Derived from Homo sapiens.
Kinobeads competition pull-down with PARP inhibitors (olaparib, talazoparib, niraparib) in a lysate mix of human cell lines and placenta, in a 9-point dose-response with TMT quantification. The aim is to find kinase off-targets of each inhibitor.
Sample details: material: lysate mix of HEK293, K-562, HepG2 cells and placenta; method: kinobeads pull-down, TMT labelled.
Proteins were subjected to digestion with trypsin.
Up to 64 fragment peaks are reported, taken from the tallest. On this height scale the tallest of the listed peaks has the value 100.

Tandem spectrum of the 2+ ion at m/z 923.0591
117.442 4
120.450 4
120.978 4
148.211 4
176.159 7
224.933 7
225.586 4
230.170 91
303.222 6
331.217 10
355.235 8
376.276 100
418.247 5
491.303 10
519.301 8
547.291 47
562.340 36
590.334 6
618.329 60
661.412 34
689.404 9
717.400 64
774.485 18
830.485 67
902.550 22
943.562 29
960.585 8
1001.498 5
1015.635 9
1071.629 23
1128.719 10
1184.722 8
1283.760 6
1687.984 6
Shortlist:
* (+229.16)-TSEAVLLQLVADK(+229.16): 0.99
Modified residues: a TMT 6/10/11-plex tag on the N-terminus and a TMT 6/10/11-plex tag on K13
Chemical formula: C77[13C]8H147N17[15N]2O25
Mass error: +0.6 ppm
Share of listed intensity explained: 93%
Backbone bonds with an ion: 12 of 12
From protein: Isochorismatase domain-containing protein 1 (ISOC1, Q96CN7)
Order not fixed by the main ion series: none
What each peak is:
117.442 4 ?
120.450 4 ?
120.978 4 ?
148.211 4 ?
176.159 7 ?
224.933 7 ?
225.586 4 ?
230.170 91 cleaved tag
303.222 6 a1
331.217 10 b1
355.235 8 int LLQ
376.276 100 y1
418.247 5 b2
491.303 10 y2
519.301 8 a3
547.291 47 b3
562.340 36 y3
590.334 6 a4
618.329 60 b4
661.412 34 y4
689.404 9 a5
717.400 64 b5
774.485 18 y5
830.485 67 b6
902.550 22 y6
943.562 29 b7
960.585 8 ?
1001.498 5 ?
1015.635 9 y7
1071.629 23 b8
1128.719 10 y8
1184.722 8 b9
1283.760 6 b10
1687.984 6 ?